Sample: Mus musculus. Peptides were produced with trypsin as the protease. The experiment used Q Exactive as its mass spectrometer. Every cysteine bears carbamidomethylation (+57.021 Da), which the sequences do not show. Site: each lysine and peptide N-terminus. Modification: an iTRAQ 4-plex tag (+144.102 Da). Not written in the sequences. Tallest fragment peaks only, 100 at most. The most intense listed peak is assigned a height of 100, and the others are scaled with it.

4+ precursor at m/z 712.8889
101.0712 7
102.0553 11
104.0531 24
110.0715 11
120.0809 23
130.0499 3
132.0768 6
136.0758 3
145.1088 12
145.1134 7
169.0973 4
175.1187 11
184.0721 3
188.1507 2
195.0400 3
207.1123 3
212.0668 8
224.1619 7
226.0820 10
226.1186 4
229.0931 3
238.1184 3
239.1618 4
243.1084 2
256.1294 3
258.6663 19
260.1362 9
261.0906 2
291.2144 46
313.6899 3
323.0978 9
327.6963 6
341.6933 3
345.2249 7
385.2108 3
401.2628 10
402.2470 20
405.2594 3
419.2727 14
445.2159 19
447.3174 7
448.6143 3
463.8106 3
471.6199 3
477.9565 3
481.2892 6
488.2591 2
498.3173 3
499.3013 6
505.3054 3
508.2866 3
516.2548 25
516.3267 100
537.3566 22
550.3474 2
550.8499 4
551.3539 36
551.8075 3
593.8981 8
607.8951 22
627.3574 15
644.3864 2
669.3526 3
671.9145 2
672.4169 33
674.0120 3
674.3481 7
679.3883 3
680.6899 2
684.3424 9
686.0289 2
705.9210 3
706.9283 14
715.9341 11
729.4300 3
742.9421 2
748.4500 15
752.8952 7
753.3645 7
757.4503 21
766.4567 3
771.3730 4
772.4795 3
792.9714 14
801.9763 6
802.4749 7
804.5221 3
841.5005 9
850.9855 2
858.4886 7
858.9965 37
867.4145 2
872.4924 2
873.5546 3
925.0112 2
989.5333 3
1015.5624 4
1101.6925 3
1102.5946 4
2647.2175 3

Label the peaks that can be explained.
291.2144 y1 +K
419.2727 y2 +Q
516.3267 y3 +P
258.6663 y3++
644.3864 y4 +Q
753.3645 y12++
260.1362 b1 +D
804.5221 b3 +KK
1101.6925 b6 +SPL
551.3539 b6++
607.8951 b7++ +I
672.4169 b8++ +E
448.6143 b8+++
715.9341 b9++ +S
766.4567 b10++ +T
801.9763 b11++ +A
858.9965 b12++ +N
401.2628 y2-H2O
402.2470 y2-NH3
498.3173 y3-H2O
499.3013 y3-NH3
627.3574 y4-NH3
873.5546 b4-H2O
706.9283 b9-H2O++
757.4503 b10-H2O++
792.9714 b11-H2O++
226.1186 internal QP
229.0931 internal NN
243.1084 internal NQ
261.0906 internal ME
101.0712 imm Q
102.0553 imm E
104.0531 imm M
145.1088 cleaved tag
802.4749 b11++ iso1

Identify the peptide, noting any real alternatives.
DKKSPLIESTANMENNQPQK (confidence 99%)

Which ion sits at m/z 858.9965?
Identity of m/z 858.9965: b12++ - the first 12 residues (DKKSPLIESTAN), charge 2+.